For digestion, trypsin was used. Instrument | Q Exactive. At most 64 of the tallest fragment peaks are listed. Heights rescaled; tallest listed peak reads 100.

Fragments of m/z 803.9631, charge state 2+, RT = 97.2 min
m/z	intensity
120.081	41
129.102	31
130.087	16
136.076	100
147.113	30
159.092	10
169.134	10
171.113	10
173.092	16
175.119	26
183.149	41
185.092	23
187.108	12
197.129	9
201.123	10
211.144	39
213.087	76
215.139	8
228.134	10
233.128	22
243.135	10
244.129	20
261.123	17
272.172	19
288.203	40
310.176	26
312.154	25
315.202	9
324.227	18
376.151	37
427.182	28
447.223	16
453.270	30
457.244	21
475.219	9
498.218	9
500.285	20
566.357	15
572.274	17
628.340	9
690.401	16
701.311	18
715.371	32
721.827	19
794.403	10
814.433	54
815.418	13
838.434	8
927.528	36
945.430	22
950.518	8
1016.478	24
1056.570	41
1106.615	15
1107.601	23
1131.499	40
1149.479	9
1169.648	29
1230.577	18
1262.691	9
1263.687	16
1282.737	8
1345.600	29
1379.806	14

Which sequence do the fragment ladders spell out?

The precursor appears at m/z 803.9631 with charge 2+; its neutral mass is 1605.912 Da.

Reading from the C-terminal end, the y series starts at water plus a proton (19.018):
y1 175.119: +156.101 = R
y2 288.203: +113.084 = L/I
y4 500.285: +212.082 = possibly D + P
y5 628.340: +128.055 = Q
y6 715.371: +87.031 = S
y7 814.433: +99.062 = V
y8 927.528: +113.095 = L/I
y9 1056.570: +129.042 = E
y10 1169.648: +113.078 = L/I
y11 1282.737: +113.089 = L/I
y12 1379.806: +97.069 = P
Taking the last y ion from MH+ leaves 227.11 = possibly L/I + N, or Q + V

So far the sequence reads <gap 227.11>PLLELVSQ<gap 212.082>LR, with masses in place of the unread parts. I and L are not distinguished.

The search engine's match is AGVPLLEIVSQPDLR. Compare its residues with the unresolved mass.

AGV weighs 227.127, for the gap of 227.11.
PD weighs 212.080, for the gap of 212.082.
Peptide mass: 1605.909 Da (calculated).

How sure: confident
Ions assigned: 175.119 [y1], 228.134 [b3], 288.203 [y2], 324.227 [int PLL], 453.270 [int PLLE], 500.285 [y4], 566.357 [int PLLEI], 628.340 [y5], 690.401 [y12(2+)], 715.371 [y6], 814.433 [y7], 927.528 [y8], 1056.570 [y9], 1169.648 [y10], 1282.737 [y11], 1379.806 [y12]
Looks chimeric with: YPDVDAMLEDFYK (2+), giving 147.113 [y1], 261.123 [b2], 310.176 [y2], 376.151 [b3], 457.244 [y3], 475.219 [b4], 572.274 [y4], 701.311 [y5], 1016.478 [y8], 1131.499 [y9], 1149.479 [b10], 1230.577 [y10], 1345.600 [y11]